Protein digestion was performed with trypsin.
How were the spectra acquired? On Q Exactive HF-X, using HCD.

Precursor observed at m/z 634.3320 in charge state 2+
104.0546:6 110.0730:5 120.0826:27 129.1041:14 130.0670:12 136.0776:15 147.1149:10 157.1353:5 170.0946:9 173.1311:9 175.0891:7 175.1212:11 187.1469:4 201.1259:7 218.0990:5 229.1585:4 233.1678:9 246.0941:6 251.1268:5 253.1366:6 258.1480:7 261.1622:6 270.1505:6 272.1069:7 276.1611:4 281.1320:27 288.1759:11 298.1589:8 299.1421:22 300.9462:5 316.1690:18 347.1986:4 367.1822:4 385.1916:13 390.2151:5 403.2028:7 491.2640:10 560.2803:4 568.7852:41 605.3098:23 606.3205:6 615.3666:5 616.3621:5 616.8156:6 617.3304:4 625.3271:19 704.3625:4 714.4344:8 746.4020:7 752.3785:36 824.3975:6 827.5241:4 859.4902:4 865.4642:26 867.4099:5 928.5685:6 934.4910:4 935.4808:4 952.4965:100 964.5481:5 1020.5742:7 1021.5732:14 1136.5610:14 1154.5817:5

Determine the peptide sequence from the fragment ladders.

The precursor sits at m/z 634.3320 with charge 2+, so the neutral mass is 1266.649 Da.

We read the y series from the C-terminus, starting from water plus a proton (19.018):
y1 175.1212: +156.1034 = R
y3 390.2151: +215.0939 = a gap that fits N + T, or Q + S (order open)
y4 491.2640: +101.0489 = T
y5 605.3098: +114.0458 = N
y6 752.3785: +147.0687 = F
y7 865.4642: +113.0857 = L/I
y8 952.4965: +87.0323 = S
y(n) 1154.5817: +202.0852 = a gap that fits A + M, or C + V, or T + T (order open)
Spacing between the final y ion and MH+: 113.08 = L/I

Take a proton (1.007) as the start and read the b series from the N-terminus:
b(n) 316.1690: +315.1617 = a gap of unknown composition
b(n) 403.2028: +87.0338 = S

Sequence with mass gaps: L{202.0852}SLFNT{215.0939}R. Each L may be isoleucine.

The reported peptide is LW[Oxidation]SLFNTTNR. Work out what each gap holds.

The gap of 202.0852 is W[Oxidation], calculated 202.074.
The gap of 215.0939 is TN, calculated 215.091.
Peptide mass: 1266.636 Da (calculated).

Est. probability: 90%
Assigned peaks: 952.4965 is y8, 568.7852 is y9-H2O²⁺, 752.3785 is y6, 120.0826 is imm. F, 865.4642 is y7, 605.3098 is y5, 625.3271 is prec-H2O²⁺, 316.1690 is b2, 1136.5610 is y9-H2O, 385.1916 is b3-H2O, 175.1212 is y1, 288.1759 is a2, 491.2640 is y4, 173.1311 is int. SL-CO, 233.1678 is int. LF-CO, 298.1589 is b2-H2O, 403.2028 is b3, 201.1259 is int. SL, 261.1622 is int. LF, 390.2151 is y3, 1154.5817 is y9, 934.4910 is y8-H2O